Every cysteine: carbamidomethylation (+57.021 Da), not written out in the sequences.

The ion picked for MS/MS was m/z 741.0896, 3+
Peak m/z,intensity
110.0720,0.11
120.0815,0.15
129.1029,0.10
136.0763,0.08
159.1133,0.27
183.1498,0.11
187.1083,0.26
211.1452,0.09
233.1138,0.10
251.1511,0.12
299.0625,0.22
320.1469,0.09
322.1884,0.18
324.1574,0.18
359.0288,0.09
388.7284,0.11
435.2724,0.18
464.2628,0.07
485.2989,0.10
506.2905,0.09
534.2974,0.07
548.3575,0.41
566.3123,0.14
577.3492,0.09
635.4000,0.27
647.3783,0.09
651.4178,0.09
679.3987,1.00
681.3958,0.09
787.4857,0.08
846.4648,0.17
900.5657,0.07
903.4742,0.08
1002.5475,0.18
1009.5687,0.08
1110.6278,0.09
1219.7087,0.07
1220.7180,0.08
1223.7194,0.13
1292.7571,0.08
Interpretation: LHALLMPPEPIIINHVISVD, probability 99%
Calculated mass: 2220.2340 Da
Backbone bonds with an ion: 10 of 19
Source protein: SWI/SNF-related matrix-associated actin-dependent regulator of chromatin subfamily D member 1 (SMARCD1, Q96GM5)
Neutral mass: 2220.247 Da
Matched peaks: 110.0720 [immonium H]; 159.1133 [SV-CO internal]; 183.1498 [PI-CO internal]; 187.1083 [SV internal]; 211.1452 [PI internal]; 233.1138 [y2]; 251.1511 [b2]; 320.1469 [y3]; 322.1884 [b3]; 324.1574 [PPE internal]; 388.7284 [b7(2+)]; 435.2724 [b4]; 464.2628 [INHV internal]; 534.2974 [PPEPI internal]; 548.3575 [b5]; 647.3783 [PPEPII internal]; 679.3987 [b6]; 1002.5475 [b9]; 1009.5687 [y9]; 1219.7087 [y11]; 1220.7180 [y11 iso1]

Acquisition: This one is from Homo sapiens. Fragmented by HCD.